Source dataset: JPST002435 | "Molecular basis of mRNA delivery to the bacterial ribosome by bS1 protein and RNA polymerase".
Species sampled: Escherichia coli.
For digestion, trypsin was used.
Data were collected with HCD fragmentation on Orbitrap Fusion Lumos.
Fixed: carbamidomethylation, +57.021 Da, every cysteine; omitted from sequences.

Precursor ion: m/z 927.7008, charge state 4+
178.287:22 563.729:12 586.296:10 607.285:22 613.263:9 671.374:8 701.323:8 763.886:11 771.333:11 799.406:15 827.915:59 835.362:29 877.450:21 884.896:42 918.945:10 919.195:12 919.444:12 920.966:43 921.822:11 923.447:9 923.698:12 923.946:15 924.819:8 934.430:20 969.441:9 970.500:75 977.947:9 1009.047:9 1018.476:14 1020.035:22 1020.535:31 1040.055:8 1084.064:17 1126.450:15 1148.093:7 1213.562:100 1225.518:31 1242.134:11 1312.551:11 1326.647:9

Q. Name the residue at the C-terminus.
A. R, arginine.

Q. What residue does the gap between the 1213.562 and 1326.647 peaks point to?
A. Gap: 113.085 | Match: leucine or isoleucine (L/I) | Residue mass: 113.084

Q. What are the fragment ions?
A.
563.729 → b9 2+
586.296 → b5
607.285 → y10 2+
613.263 → b10 2+
701.323 → b6
763.886 → y13 2+
771.333 → b13 2+
799.406 → y14 2+
827.915 → y15 2+
835.362 → b14 2+
877.450 → y16 2+
884.896 → b15 2+
920.966 → y17 2+
923.447 → precursor-NH3 4+
923.698 → precursor-NH3 4+ isotope
923.946 → precursor-NH3 4+ 2nd isotope
934.430 → b16 2+
969.441 → y8
970.500 → y18 2+
977.947 → b17 2+
1018.476 → b18-H2O 2+
1020.035 → y19 2+
1020.535 → y19 2+ isotope
1084.064 → y20 2+
1126.450 → b9
1148.093 → y21 2+
1213.562 → y10
1225.518 → b10
1242.134 → y23 2+
1312.551 → b11
1326.647 → y11

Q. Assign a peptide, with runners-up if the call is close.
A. SRDQVDYM(ox)DVSTQQVVSVGASLIPFLEHDDANR - very high

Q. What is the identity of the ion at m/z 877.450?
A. Ion: y16 2+. m/z: 877.450. Corresponds to the last 16 residues (VGASLIPFLEHDDANR), charge 2+.

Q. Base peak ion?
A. m/z 1213.562 is identified as y10, representing the last 10 residues (PFLEHDDANR), charge 1+.

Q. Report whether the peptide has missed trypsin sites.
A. Missed after R2; count 1.